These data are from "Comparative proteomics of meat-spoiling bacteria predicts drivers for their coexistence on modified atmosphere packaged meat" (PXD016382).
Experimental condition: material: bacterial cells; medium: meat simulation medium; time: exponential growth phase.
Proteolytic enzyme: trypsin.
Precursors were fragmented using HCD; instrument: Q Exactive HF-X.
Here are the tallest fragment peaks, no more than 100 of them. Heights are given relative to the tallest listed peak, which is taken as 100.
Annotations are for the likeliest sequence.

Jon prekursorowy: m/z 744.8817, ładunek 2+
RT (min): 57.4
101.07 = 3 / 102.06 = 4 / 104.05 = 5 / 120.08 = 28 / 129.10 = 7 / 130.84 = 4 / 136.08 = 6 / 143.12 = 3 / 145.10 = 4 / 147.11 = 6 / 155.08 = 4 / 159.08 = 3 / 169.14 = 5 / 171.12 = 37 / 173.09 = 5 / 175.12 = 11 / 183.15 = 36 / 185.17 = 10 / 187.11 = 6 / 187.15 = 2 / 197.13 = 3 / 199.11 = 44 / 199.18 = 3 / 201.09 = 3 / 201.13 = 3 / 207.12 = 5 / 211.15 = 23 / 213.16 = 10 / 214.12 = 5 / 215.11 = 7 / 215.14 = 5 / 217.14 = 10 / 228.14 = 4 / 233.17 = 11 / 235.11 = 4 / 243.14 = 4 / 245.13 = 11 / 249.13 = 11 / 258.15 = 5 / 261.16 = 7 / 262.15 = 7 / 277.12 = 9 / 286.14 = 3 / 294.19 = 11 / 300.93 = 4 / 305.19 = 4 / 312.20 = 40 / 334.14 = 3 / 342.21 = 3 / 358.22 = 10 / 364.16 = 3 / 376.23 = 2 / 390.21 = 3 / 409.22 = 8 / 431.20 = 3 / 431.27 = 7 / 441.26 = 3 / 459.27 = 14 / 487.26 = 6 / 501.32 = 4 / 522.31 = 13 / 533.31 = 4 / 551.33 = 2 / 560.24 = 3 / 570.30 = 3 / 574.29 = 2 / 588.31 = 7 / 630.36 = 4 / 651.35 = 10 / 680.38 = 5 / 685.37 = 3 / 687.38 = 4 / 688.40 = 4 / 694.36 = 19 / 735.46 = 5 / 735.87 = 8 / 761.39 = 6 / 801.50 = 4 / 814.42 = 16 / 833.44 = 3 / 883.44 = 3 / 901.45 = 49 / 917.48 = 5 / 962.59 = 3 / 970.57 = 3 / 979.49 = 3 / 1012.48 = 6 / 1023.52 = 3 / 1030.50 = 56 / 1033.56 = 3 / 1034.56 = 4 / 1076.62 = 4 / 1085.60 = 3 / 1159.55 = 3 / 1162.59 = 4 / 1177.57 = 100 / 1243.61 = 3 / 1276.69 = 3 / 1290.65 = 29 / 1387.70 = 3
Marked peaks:
y1 +R: 175.12
y2 +S: 262.15
y3 +F: 409.22
y4 +L: 522.31
y5 +E: 651.35
y6 +Y: 814.42
y7 +S: 901.45
y8 +E: 1030.50
y9 +F: 1177.57
y10 +I: 1290.65
y11 +P: 1387.70
y11++: 694.36
b2 +TP: 199.11
b3 +I: 312.20
b4 +F: 459.27
b5 +E: 588.31
y7-H2O: 883.44
y8-H2O: 1012.48
y9-H2O: 1159.55
b3-H2O: 294.19
b4-H2O: 441.26
b5-H2O: 570.30
a2: 171.12
a4: 431.27
prec-H2O++: 735.87
internal-PI-CO: 183.15
internal-FS-CO: 207.12
internal-PI: 211.15
internal-EL-CO: 215.14
internal-IF-CO: 233.17
internal-FS: 235.11
internal-EL: 243.14
internal-FE-CO: 249.13
internal-IF: 261.16
internal-FE: 277.12
internal-PIF: 358.22
internal-FES: 364.16
internal-IFE: 390.21
internal-PIFE: 487.26
internal-PIFES: 574.29
E immonium: 102.06
F immonium: 120.08
Y immonium: 136.08
Match: TPIFESYELFSR
Est. probability: 0.99
PTMs: none | Precursor mass error: +12.9 ppm | Matched intensity: 74% | Bonds covered: 11 of 11 | Neutral mass: 1487.749 Da